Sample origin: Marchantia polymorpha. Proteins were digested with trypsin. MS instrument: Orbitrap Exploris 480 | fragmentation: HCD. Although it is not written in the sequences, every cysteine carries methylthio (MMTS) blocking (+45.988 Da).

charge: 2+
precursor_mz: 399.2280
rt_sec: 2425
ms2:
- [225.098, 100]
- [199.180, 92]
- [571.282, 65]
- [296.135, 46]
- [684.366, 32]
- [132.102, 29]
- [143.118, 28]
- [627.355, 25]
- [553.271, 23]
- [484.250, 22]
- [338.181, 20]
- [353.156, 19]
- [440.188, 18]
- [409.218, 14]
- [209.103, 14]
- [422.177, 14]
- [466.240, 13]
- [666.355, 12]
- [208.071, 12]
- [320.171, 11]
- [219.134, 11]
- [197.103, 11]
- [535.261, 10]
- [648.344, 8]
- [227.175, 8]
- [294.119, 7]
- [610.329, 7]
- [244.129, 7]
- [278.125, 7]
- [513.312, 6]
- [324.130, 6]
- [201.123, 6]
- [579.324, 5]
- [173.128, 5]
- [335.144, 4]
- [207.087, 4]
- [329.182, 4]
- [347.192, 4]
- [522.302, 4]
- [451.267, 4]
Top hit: LISHAGSL
Assignment confidence: 99%
Elemental formula: C35H60N10O11 | Theoretical neutral mass: 796.4443 Da | Intensity explained: 80% | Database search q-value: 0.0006 | Species: Marchantia polymorpha | Precursor neutral mass: 796.441 Da | Cleavage: one end was not made by the enzyme | Residues whose order the peaks leave open: none
Peak assignments: y1 at 132.102, y2 at 219.134, y4 at 347.192, y5 at 484.250, y6 at 571.282, y7 at 684.366, b2 at 227.175, b4 at 451.267, b5 at 522.302, b6 at 579.324, b7 at 666.355, y2-H2O at 201.123, y4-H2O at 329.182, y5-H2O at 466.240, y6-H2O at 553.271, b7-H2O at 648.344, a2 at 199.180, int SH-CO at 197.103, int SH-H2O at 207.087, int HA at 209.103, int SH at 225.098, int SHA-H2O at 278.125, int SHA at 296.135, int ISH-H2O at 320.171, int ISH at 338.181, int SHAG at 353.156, int ISHA at 409.218